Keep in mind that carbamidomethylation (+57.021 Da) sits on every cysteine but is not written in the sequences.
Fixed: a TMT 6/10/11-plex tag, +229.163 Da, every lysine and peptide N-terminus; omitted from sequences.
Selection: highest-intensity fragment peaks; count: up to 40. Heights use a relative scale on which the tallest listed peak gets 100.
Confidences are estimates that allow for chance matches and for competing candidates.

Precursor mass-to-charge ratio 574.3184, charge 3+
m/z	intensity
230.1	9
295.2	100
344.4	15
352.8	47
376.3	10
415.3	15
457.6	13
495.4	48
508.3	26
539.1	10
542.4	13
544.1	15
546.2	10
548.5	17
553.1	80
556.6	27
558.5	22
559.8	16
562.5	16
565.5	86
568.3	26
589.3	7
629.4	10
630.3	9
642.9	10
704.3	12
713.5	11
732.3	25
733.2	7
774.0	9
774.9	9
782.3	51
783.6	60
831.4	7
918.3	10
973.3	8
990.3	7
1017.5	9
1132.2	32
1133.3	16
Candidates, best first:
#1 GCVGEVSVN(deam)GKR, high
Modifications: deamidation on N9 | Molecular formula: C66[13C]8H127N19[15N]2O23S | Theoretical neutral mass: 1719.9343 Da | Mass error: -0.6 ppm | Intensity explained: 41% | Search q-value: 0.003 | Source protein: Basement membrane-specific heparan sulfate proteoglycan core protein (HSPG2, P98160) | Precursor neutral mass: 1719.933 Da
Peak assignments: 589.3 -> y3; 295.2 -> y3²⁺; 704.3 -> y4; 352.8 -> y4²⁺; 495.4 -> y7²⁺; 559.8 -> y8²⁺; 546.2 -> b3; 732.3 -> b5; 831.4 -> b6; 918.3 -> b7; 1017.5 -> b8; 1132.2 -> b9; 774.0 -> b11²⁺; 568.3 -> parent-H2O³⁺; 733.2 -> b5 M+1; 1133.3 -> b9 M+1

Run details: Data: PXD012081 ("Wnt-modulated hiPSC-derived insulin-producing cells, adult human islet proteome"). The sample is from Homo sapiens. The peptides result from digestion with trypsin. The mass spectrometer used was Orbitrap Fusion, with CID as the fragmentation method. MS2 resolution: low (0.5 m/z tolerance).